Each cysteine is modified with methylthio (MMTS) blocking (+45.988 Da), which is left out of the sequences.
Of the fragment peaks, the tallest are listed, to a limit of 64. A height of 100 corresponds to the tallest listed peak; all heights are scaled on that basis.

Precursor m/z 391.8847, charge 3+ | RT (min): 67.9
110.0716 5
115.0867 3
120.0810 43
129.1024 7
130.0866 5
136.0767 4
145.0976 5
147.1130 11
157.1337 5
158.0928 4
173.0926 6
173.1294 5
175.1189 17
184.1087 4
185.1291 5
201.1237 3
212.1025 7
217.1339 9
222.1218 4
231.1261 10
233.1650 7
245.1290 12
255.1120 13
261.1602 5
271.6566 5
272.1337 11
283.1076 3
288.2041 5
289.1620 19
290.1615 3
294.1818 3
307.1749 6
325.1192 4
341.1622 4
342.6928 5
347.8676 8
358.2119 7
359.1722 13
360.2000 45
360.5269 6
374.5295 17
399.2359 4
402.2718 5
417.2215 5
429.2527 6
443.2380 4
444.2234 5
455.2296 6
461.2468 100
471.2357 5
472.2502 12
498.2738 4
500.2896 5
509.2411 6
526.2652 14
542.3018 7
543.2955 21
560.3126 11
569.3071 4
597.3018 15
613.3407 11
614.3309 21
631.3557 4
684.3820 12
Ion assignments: 461.2468 is y4 | 360.2000 is y3 | 120.0810 is imm F | 614.3309 is b6 | 543.2955 is b5 | 289.1620 is y2 | 175.1189 is y1 | 597.3018 is b6-NH3 | 526.2652 is b5-NH3 | 359.1722 is b3 | 684.3820 is y7-H2O | 245.1290 is internal PF | 472.2502 is b4 | 613.3407 is y6-H2O | 272.1337 is y2-NH3 | 560.3126 is y5 | 231.1261 is y4++ | 217.1339 is internal PF-CO | 212.1025 is b2 | 358.2119 is internal PFL | 542.3018 is y5-H2O | 233.1650 is internal FL-CO | 455.2296 is b4-NH3 | 173.0926 is internal TA | 429.2527 is internal PFLA | 307.1749 is y6-H2O++ | 185.1291 is internal LA | 500.2896 is internal PFLAA | 342.6928 is y7-H2O++ | 444.2234 is y4-NH3 | 173.1294 is internal VT-CO | 261.1602 is internal FL | 271.6566 is y5-H2O++ | 145.0976 is internal TA-CO | 157.1337 is internal LA-CO | 341.1622 is b3-H2O | 399.2359 is y8-H2O++ | 222.1218 is y4-H2O++ | 158.0928 is y1-NH3 | 443.2380 is y4-H2O | 631.3557 is y6 | 184.1087 is a2 | 201.1237 is internal VT
Leading candidate: NPFLAAVTANR, 99%
Mods: none
Matched intensity: 80%
Organism: Rattus norvegicus
Measured neutral mass: 1172.632 Da
Order taken from the database: N1-P2

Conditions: Source organism: Rattus norvegicus. Experimental condition: strain: BXH6 recombinant inbred; material: liver; genotype: wild type. Protease used: trypsin. MS instrument: Orbitrap Exploris 480 | fragmentation: HCD.